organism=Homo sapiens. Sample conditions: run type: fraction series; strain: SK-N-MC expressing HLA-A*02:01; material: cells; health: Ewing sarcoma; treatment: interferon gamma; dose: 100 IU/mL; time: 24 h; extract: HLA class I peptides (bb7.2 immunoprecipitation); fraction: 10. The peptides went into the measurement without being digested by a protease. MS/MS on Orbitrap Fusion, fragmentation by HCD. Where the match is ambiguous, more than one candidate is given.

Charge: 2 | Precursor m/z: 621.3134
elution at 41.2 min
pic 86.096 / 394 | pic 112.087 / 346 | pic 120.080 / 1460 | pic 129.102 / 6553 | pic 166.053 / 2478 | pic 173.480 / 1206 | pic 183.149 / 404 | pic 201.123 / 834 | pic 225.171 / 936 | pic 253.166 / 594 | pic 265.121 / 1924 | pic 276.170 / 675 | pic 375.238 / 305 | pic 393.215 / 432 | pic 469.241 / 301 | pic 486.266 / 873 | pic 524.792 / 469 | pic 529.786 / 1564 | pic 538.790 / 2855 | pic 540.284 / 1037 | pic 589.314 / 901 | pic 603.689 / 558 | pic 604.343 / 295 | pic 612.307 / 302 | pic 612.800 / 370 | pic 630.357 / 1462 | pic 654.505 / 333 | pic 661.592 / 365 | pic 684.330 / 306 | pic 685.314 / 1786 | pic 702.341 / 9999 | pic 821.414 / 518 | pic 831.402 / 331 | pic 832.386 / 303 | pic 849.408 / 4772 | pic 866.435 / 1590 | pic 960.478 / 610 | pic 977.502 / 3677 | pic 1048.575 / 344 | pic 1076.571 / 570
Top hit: RLSETDFKVM[Oxidation] (firm)
PTMs: oxidation on M10
Formula: C53H88N14O18S
Monoisotopic mass: 1240.6122 Da
Intensity explained: 74%
Bonds covered: 5 of 9
Source protein: Pre-mRNA-splicing regulator WTAP (WTAP, Q15007)
Position in protein: 12-21
Protein's organism: Homo sapiens
Observed mass: 1240.612 Da
Order not fixed by the main ion series: R1-E4, T5-D6
Fragment annotation: [(166.053, "y1"), (265.121, "y2"), (393.215, "y3"), (540.284, "y4"), (486.266, "b4"), (702.341, "b6"), (849.408, "b7"), (977.502, "b8"), (1076.571, "b9"), (538.790, "b9 2+"), (201.123, "y2-CH4SO"), (253.166, "b2-NH3"), (469.241, "b4-NH3"), (684.330, "b6-H2O"), (685.314, "b6-NH3"), (831.402, "b7-H2O"), (832.386, "b7-NH3"), (960.478, "b8-NH3"), (529.786, "b9-H2O 2+"), (821.414, "a7"), (1048.575, "a9"), (589.314, "precursor-CH4SO 2+"), (612.307, "precursor-H2O 2+"), (612.800, "precursor-NH3 2+"), (276.170, "FK internal"), (375.238, "FKV internal"), (86.096, "L/I immonium"), (112.087, "R-NH3 immonium"), (120.080, "F immonium")]